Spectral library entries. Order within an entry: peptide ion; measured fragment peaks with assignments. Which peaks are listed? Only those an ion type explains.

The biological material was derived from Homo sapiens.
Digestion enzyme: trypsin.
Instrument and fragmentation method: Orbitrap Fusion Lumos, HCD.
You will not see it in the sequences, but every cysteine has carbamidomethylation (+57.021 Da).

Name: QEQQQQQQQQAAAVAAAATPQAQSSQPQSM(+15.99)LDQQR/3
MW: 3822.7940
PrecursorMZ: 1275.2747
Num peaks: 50
175.1187 142 y1
214.1186 92 AAA internal
226.1185 358 PQ internal
240.0974 147 b2-H2O
257.1242 264 QQ internal
297.1557 255 PQA internal
303.1776 140 y2
368.1562 227 b3-H2O
369.1421 117 b3-NH3
385.1834 223 QQQ internal
386.1695 105 b3
425.2157 211 PQAQ internal
431.2365 467 y3
496.2167 230 b4-H2O
497.2032 162 b4-NH3
512.2484 91 PQAQS internal
513.2438 180 QQQQ internal
514.2288 172 b4
546.2631 193 y4
624.2758 250 b5-H2O
625.2645 220 b5-NH3
642.2895 271 b5
659.3430 172 y5
752.3359 169 b6-H2O
753.3258 168 b6-NH3
770.3470 182 b6
829.4148 152 y7-CH4SO
880.3954 133 b7-H2O
881.3823 190 b7-NH3
890.9342 122 y16-CH4SO²⁺
893.4191 153 y7
898.4037 187 b7
922.9295 190 y16²⁺
1009.4456 161 b8-NH3
1026.4620 147 b8
1054.5286 831 y9-CH4SO
1118.5275 999 y9
1137.4882 106 b9-NH3
1154.5226 141 b9
1246.5824 90 y10
1269.6196 137 y11-CH4SO
1333.6189 128 y11
1336.5952 118 b11-NH3
1356.6486 254 y12-CH4SO
1420.6530 206 y12
1548.7036 87 y13
1555.7440 91 y14-CH4SO
1619.7382 91 y14
1780.8577 355 y16-CH4SO
1844.8541 222 y16
Estimated probability: 0.99

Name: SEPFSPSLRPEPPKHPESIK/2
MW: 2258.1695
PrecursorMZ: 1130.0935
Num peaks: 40
189.0872 38 a2
217.0822 48 b2
217.1339 52 PF-CO internal
227.1028 98 EP internal
235.1189 62 HP internal
245.1289 52 PF internal
260.1975 36 y2
296.1247 78 b3-H2O
314.1362 236 b3
323.2087 49 PPK internal
332.1612 115 PFS internal
347.2293 171 y3
427.2200 81 PESI internal
476.2729 83 y4
555.3145 84 y5-H2O
573.3255 999 y5
692.3745 113 y6-H2O
710.3842 153 y6
834.9302 252 b15-H2O²⁺
856.4744 50 y15²⁺
892.4615 56 b16²⁺
899.9974 41 y16²⁺
956.9816 52 b17²⁺
991.4984 40 b18-H2O²⁺
1000.4994 41 b18²⁺
1001.5079 103 b9
1013.0486 37 y18-H2O²⁺
1022.0557 254 y18²⁺
1032.5852 253 y9
1048.0364 41 b19-H2O²⁺
1057.0374 58 b19²⁺
1121.0889 87 p-H2O²⁺
1199.6073 128 a11
1227.6028 449 b11
1258.6819 62 y11
1549.8013 342 b14
1658.8625 293 a15
1668.8441 85 b15-H2O
1686.8575 504 b15
1711.9423 87 y15
Estimated probability: 0.99